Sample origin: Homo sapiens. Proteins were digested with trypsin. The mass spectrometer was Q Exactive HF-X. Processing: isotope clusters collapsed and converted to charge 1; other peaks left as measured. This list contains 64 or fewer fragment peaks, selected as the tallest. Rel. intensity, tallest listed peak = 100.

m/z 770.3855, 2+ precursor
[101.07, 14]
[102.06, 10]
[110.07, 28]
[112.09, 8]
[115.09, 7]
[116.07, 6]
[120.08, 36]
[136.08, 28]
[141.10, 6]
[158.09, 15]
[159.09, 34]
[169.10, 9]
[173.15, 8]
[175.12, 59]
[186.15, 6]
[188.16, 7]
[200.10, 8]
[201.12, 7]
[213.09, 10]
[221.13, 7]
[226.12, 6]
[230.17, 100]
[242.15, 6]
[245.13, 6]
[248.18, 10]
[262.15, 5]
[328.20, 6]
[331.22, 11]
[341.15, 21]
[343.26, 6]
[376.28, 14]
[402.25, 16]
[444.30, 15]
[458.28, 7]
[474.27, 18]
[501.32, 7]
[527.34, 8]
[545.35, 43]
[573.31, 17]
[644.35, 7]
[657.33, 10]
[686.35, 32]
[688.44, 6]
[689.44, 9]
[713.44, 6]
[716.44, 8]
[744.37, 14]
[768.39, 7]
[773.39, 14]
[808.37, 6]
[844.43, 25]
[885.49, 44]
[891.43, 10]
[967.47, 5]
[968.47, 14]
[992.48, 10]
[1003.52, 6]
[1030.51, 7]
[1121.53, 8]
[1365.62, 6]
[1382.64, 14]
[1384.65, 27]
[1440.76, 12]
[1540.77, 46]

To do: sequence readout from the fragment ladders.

The precursor at m/z 770.3855 with charge 2+ has a neutral mass of 1538.756 Da.

The y ions, taken from the C-terminus, build up from water plus a proton (19.018):
y1 175.12: +156.10 = R
y2 262.15: +87.03 = S
y 967.47: +705.32 = an unread stretch
Gap between the last y ion and the whole peptide (MH+): 572.29 = an unread stretch

b ladder as read from the N-terminus, with a proton (1.007) as the base:
b 458.28: +457.27 = maybe D + L/I, or E + V, or M + P, after taking off the terminal +229.16; order not shown
b 573.31: +115.03 = D
b 644.35: +71.04 = A
b 773.39: +129.04 = E
b 844.43: +71.04 = A
b 1030.51: +186.08 = W

From b 1030.51, y 262.15 and the neutral mass: 248.11 = maybe F + T; order not shown

These steps get as far as [gap 457.27]DAEAW[gap 248.11]SR, leaving the gaps open.

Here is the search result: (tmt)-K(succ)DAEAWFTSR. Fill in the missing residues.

457.27: (tmt)-K(succ), 457.274 by calculation
248.11: FT, 248.116 by calculation
The peptide's calculated mass is 1538.757 Da.

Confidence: 0.90
Identified fragments: 102.06 (E immonium); 112.09 (R-NH3 immonium); 120.08 (F immonium); 158.09 (y1-NH3); 159.09 (W immonium); 175.12 (y1); 230.17 (cleaved tag); 245.13 (y2-NH3); 262.15 (y2); 458.28 (b1); 573.31 (b2); 644.35 (b3); 773.39 (b4); 844.43 (b5); 967.47 (y8); 1030.51 (b6)